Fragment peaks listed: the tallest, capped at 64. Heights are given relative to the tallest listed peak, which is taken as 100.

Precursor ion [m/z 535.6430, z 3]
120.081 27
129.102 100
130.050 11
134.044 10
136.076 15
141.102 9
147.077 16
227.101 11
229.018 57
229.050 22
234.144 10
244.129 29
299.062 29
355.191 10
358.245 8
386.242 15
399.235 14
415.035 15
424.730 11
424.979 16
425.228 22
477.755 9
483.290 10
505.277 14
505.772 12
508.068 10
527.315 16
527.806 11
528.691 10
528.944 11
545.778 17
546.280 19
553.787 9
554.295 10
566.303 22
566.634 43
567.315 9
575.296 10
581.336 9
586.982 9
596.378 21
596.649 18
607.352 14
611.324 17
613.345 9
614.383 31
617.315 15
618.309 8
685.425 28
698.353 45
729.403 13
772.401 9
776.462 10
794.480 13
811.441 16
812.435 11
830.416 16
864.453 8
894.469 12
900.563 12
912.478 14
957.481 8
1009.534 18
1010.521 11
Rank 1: KGTVPLPTISGHREL
Confidence in the match: high, 99%
PTMs: none
Formula: C71H121N21O21
Calculated monoisotopic mass: 1603.9046 Da
Explained intensity: 22%
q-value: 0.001
Protein match: Microtubule-associated protein 1A (MAP1A, P78559)
Position in protein: 509-523
Precursor neutral mass: 1603.907 Da
Specificity: one end was not made by the enzyme
Order not fixed by the main ion series: K1-V4, H12-L15
Matched peaks: a4 358.245, b4 386.242, y3-H2O 399.235, b5 483.290, y9²⁺ 505.277, y4 554.295, b6 596.378, y5 611.324, y6 698.353, b8-H2O 776.462, b8 794.480, y7 811.441, y8-H2O 894.469, y8 912.478, y9 1009.534

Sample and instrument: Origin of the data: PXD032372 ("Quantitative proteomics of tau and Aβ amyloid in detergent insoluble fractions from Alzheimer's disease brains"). The sample was obtained from Homo sapiens. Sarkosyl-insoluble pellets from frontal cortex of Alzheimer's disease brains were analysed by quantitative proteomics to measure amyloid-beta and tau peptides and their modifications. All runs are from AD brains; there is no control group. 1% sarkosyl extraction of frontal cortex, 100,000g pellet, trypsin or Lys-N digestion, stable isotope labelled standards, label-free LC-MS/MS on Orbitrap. Sample conditions: material: frontal cortex; clinical group: Alzheimer's disease. Peptides were produced with Lys-N as the protease. The fragmentation method was HCD, and the measurements were made on Orbitrap Eclipse.